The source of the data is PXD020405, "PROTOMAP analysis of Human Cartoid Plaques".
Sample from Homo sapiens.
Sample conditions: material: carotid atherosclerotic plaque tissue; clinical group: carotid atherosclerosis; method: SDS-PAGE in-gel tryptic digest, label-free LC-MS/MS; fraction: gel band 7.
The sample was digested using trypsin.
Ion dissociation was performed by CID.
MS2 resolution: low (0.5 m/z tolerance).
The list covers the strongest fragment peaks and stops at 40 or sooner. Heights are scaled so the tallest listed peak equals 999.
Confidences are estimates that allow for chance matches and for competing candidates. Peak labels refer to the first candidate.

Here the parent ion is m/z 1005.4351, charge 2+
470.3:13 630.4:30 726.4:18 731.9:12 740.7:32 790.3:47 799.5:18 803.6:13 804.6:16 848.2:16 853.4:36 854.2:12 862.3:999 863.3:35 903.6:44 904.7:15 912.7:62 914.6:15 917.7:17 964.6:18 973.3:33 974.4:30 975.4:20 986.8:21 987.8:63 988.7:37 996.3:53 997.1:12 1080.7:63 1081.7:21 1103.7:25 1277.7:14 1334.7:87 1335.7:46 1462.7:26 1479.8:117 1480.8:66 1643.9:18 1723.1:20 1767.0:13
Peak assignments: y4 = 470.3, y5 +C(cam) = 630.4, y6 +C(cam) = 790.3, y7 +L = 903.6, y9 +EA = 1103.7, y11 +GC(pam) = 1334.7, y12 +Q = 1462.7, y14++ +PY = 862.3, y15++ +T = 912.7, y7 isotope = 904.7, y11 isotope = 1335.7
Assignment: WTPYQGC(pam)EALC(cam)C(cam)PEPK - 0.90
Calculated monoisotopic mass: 2008.8481 Da
Mass error: +3.7 ppm
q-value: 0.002
From protein: C4b-binding protein alpha chain (C4BPA, P04003)
Protein's organism: Homo sapiens
Measured neutral mass: 2008.856 Da
Order taken from the database: P3-Y4, G6-C7, E8-A9, P13-K16